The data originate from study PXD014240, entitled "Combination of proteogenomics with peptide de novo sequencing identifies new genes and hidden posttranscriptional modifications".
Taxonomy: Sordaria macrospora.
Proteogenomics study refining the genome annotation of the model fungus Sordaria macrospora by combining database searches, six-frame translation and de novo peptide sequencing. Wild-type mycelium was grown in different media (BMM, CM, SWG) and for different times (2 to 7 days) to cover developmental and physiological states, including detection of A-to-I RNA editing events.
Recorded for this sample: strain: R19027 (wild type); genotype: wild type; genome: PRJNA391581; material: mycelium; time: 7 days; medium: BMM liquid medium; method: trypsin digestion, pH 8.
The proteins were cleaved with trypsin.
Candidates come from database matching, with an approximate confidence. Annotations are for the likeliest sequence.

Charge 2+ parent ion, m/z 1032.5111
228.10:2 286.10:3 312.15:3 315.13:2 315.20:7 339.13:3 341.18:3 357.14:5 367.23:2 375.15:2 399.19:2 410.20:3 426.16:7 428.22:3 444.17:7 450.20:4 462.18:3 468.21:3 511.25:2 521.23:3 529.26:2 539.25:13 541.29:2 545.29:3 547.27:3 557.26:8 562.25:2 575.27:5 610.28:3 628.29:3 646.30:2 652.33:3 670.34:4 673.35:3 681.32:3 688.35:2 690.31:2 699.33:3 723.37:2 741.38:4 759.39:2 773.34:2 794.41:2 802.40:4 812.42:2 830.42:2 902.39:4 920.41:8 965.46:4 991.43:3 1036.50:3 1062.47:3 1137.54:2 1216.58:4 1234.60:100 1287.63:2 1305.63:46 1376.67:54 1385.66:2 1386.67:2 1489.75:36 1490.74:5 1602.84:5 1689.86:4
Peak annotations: 286.10: b3-H2O, 315.20: y3, 341.18: internal-AAPT, 357.14: b4-H2O, 375.15: b4, 444.17: b5-H2O, 462.18: b5, 545.29: y5, 547.27: a6, 557.26: b6-H2O, 562.25: internal-PTAYE, 575.27: b6, 670.34: b7-H2O, 673.35: y6, 688.35: b7, 690.31: internal-PTAYEQ, 741.38: b8-H2O, 759.39: b8, 802.40: y7, 812.42: b9-H2O, 830.42: b9, 965.46: y8, 1036.50: y9, 1137.54: y10, 1216.58: y11-H2O, 1234.60: y11, 1287.63: y12-H2O, 1305.63: y12, 1376.67: y13, 1489.75: y14, 1602.84: y15, 1689.86: y16
Candidate: ESSASIIAAPTAYEQTEPAK [secure, 99%]
PTMs: none
Formula: C89H142N22O34
Error: +0.9 ppm
Bond coverage: 13 of 19
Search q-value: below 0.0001
From protein: DUF866 domain protein (SMACR_06259, A0A8S8ZHK9)
Residues the ladder does not order: E1-A4, T16-E17, P18-K20